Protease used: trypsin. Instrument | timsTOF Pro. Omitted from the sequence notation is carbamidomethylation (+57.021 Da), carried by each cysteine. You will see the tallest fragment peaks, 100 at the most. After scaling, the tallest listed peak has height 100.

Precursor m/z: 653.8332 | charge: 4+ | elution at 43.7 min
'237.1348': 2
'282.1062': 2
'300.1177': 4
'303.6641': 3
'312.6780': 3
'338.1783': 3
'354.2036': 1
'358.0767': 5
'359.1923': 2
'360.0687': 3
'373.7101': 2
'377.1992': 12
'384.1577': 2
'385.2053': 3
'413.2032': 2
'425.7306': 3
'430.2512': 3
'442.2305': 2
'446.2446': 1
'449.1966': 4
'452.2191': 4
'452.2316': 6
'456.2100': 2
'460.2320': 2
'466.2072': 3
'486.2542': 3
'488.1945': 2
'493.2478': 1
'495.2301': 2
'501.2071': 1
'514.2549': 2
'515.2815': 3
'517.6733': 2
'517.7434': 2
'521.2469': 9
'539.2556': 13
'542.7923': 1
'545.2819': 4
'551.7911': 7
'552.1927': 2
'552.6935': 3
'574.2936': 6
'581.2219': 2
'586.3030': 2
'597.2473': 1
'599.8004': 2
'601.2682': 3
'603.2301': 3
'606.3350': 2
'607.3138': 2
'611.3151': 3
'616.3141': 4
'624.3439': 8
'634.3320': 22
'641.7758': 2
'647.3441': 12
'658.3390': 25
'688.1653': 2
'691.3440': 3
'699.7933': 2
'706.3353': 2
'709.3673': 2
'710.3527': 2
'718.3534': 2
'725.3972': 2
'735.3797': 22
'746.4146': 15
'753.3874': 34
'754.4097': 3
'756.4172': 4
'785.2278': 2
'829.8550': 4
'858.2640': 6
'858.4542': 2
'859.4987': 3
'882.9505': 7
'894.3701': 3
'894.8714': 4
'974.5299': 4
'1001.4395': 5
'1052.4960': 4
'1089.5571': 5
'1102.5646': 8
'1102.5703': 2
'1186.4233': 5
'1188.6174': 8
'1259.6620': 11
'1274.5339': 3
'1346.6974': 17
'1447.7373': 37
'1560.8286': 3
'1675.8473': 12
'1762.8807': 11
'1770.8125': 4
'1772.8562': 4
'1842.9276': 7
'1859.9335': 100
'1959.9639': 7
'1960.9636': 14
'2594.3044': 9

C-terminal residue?
The residue is arginine (R).

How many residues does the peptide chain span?
Length: 24 residues.

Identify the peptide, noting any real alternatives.
THVNSLTPSDITSAVDDIVENTKR (0.99)

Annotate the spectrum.
  647.3441 y5+
  746.4146 y6+
  373.7101 y6++
  859.4987 y7+
  430.2512 y7++
  974.5299 y8+
  1089.5571 y9+
  545.2819 y9++
  1188.6174 y10+
  1259.6620 y11+
  1346.6974 y12+
  1447.7373 y13+
  1560.8286 y14+
  1675.8473 y15+
  1762.8807 y16+
  1859.9335 y17+
  1960.9636 y18+
  338.1783 b3+
  452.2191 b4+
  539.2556 b5+
  753.3874 b7+
  377.1992 b7++
  425.7306 b8++
  1052.4960 b10+
  586.3030 y10-NH3++
  1842.9276 y17-NH3+
  521.2469 b5-H2O+
  634.3320 b6-H2O+
  735.3797 b7-H2O+
  460.2320 b9-H2O++
  517.7434 b10-H2O++
  574.2936 b11-H2O++
  725.3972 a7+
  237.1348 HV internal
  282.1062 PSD-H2O internal
  300.1177 PSD internal
  359.1923 TSAV internal
  413.2032 PSDI internal